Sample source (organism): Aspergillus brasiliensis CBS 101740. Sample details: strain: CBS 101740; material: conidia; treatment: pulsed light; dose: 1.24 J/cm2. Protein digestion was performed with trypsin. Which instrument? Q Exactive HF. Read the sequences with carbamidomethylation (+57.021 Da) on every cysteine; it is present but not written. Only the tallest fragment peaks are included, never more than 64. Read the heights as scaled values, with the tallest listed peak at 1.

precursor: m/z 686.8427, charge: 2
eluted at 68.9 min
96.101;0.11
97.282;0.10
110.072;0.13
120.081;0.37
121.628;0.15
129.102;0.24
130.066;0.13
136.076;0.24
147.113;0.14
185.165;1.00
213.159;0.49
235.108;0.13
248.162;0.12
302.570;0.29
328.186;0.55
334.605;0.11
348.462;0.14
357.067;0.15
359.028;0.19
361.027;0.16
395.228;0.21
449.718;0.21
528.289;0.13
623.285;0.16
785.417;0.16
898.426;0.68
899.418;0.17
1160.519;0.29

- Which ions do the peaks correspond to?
  imm. F 120.081; y1-18 129.102; imm. Y 136.076; y1 147.113; a2 185.165; b2 213.159; y2 248.162; b3 328.186; y3 395.228; y8^2 449.718; y8 898.426; y10 1160.519

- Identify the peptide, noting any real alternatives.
  1. LVDFPDAGYFTK [99%]